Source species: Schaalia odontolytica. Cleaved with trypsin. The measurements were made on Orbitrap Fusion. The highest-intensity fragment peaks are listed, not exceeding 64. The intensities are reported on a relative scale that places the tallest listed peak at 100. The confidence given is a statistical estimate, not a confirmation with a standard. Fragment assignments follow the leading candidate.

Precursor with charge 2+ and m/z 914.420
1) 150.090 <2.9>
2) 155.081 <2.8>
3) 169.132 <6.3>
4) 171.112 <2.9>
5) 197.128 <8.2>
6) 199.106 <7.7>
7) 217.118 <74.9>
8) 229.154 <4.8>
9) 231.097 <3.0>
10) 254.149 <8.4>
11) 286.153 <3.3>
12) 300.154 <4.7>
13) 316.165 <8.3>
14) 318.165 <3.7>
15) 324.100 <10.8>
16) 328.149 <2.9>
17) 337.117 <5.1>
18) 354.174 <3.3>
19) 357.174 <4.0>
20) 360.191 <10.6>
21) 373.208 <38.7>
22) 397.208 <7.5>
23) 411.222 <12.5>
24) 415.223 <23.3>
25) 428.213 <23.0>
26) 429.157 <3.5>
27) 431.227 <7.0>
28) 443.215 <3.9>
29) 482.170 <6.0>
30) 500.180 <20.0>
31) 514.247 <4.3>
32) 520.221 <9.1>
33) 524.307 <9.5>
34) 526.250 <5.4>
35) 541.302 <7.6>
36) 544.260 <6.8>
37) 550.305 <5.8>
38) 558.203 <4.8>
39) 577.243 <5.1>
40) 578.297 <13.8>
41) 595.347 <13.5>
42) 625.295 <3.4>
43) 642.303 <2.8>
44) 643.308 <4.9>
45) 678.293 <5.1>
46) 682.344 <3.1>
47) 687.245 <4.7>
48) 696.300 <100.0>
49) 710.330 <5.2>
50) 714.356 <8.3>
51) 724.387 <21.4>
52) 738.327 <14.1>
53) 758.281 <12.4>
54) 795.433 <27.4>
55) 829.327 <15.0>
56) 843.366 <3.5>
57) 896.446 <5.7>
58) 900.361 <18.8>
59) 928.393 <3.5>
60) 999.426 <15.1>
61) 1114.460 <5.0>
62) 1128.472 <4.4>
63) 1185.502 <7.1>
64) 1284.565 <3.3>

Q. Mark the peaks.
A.
* 199.106 = y_2-18
* 217.118 = y_2
* 286.153 = b_2
* 300.154 = y_3-18
* 318.165 = y_3
* 328.149 = int EPT
* 397.208 = y_4-18
* 415.223 = y_4
* 429.157 = int PSDE
* 526.250 = y_5-18
* 544.260 = y_5
* 558.203 = int PSDEE
* 687.245 = int PSDEEE
* 696.300 = b_6-18
* 714.356 = y_7
* 843.366 = b_7
* 1114.460 = b_10
* 1185.502 = b_11
* 1284.565 = b_12

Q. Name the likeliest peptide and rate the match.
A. VWPSDEEEAAAVEPTPT (confidence 99%)

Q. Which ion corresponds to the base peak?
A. m/z 696.300 is labelled b_6-18, which refers to the first 6 residues (VWPSDE), charge 1+ after loss of water.

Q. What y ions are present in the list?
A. y2, y3, y4, y5 and y7.